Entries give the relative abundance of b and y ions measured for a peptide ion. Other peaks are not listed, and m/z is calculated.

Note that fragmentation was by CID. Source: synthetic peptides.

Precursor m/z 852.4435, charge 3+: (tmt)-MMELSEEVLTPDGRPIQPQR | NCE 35
(476.278, 999) = y8^2
(738.426, 415) = y6
(1079.495, 363) = b7
(1098.060, 234) = y19^2
(909.452, 208) = b14^2
(1178.563, 208) = b8
(803.439, 195) = y14^2
(821.410, 182) = b5
(621.294, 169) = b3
(950.452, 169) = b6
(968.018, 169) = y17^2
(1604.775, 169) = b12
(734.378, 143) = b4
(951.548, 143) = y8
(1191.106, 143) = b19^2
(1291.648, 143) = b9
(1078.550, 117) = b17^2
(1392.695, 104) = b10
(1032.540, 91) = y18^2
(400.230, 78) = y3
(1605.871, 78) = y14
(632.841, 65) = y11^2
(582.318, 52) = y10^2
(911.476, 52) = y16^2
(1163.628, 52) = y10
(361.211, 39) = b1
(492.251, 39) = b2
(641.373, 39) = y5
(1014.521, 39) = b16^2
(369.716, 26) = y6^2
(528.289, 26) = y4
(689.383, 26) = y12^2
(867.960, 26) = y15^2
(1066.575, 13) = y9

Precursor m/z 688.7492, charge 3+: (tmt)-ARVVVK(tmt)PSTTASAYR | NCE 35
(953.469, 999) = y9
(945.564, 609) = b14^2
(668.336, 586) = y6
(556.377, 494) = b3
(864.033, 402) = b13^2
(655.445, 172) = b4
(804.470, 172) = y13^2
(828.514, 172) = b12^2
(648.432, 138) = b8^2
(754.514, 80) = b5
(856.416, 80) = y8
(749.479, 69) = b10^2
(769.384, 69) = y7
(705.401, 57) = y11^2
(784.998, 57) = b11^2
(248.629, 46) = y4^2
(457.308, 46) = b2
(567.289, 46) = y5
(604.916, 46) = b7^2
(698.956, 46) = b9^2
(338.182, 23) = y2
(477.238, 23) = y9^2
(496.251, 23) = y4
(301.207, 11) = b1
(328.226, 11) = b4^2
(377.760, 11) = b5^2
(409.219, 11) = y3
(1111.772, 11) = b6
(1310.727, 11) = y10

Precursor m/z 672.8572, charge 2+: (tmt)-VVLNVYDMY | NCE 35
(1032.593, 999) = b7
(754.502, 626) = b5
(655.434, 229) = b4
(917.407, 229) = y7
(591.212, 217) = y4
(313.122, 108) = y2
(428.307, 108) = b2
(1163.633, 96) = b8
(541.391, 72) = b3
(329.239, 36) = b1
(690.280, 24) = y5
(804.323, 24) = y6
(1016.476, 12) = y8

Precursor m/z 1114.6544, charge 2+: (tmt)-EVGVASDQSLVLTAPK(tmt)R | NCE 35
(1341.842, 999) = y10
(887.467, 969) = b7
(1314.710, 400) = b11
(935.552, 390) = y16^2
(1614.938, 360) = y13
(914.598, 350) = y6
(629.430, 310) = y3
(801.514, 300) = y5
(1543.901, 300) = y12
(1771.027, 280) = y15
(1013.667, 240) = y7
(1427.794, 230) = b12
(614.371, 220) = b4
(700.467, 220) = y4
(685.408, 190) = b5
(515.303, 180) = b3
(1215.642, 180) = b10
(671.424, 170) = y10^2
(1870.096, 170) = y16
(1528.842, 140) = b13
(1213.783, 130) = y9
(359.213, 120) = b1
(458.281, 120) = b2
(1015.526, 120) = b8
(1456.869, 100) = y11
(1599.879, 100) = b14
(772.440, 80) = b6
(886.017, 70) = y15^2
(1714.006, 70) = y14
(1126.751, 60) = y8
(857.507, 50) = y14^2
(1027.599, 50) = b16^2
(1102.558, 50) = b9
(807.972, 40) = y13^2
(728.938, 30) = y11^2
(532.377, 10) = y2
(607.395, 10) = y9^2

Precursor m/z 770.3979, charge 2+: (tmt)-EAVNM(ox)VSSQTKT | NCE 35
(651.331, 999) = y6
(889.465, 999) = b6
(976.497, 999) = b7
(1292.635, 833) = b10
(643.361, 666) = b4
(1191.588, 666) = b9
(529.318, 500) = b3
(710.869, 500) = b11^2
(790.397, 500) = b5
(1063.529, 500) = b8
(248.160, 333) = y2
(430.250, 333) = b2
(750.399, 333) = y7
(349.208, 166) = y3
(359.213, 166) = b1
(477.267, 166) = y4
(564.299, 166) = y5

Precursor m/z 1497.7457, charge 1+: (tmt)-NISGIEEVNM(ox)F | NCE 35
(1071.588, 999) = b8
(972.520, 829) = b7
(1185.631, 559) = b9
(843.477, 410) = b6
(1332.667, 300) = b10
(714.435, 290) = b5
(601.351, 130) = b4
(544.329, 90) = b3
(457.297, 50) = b2
(1041.456, 30) = y9
(954.424, 20) = y8
(1154.540, 20) = y10
(526.233, 10) = y4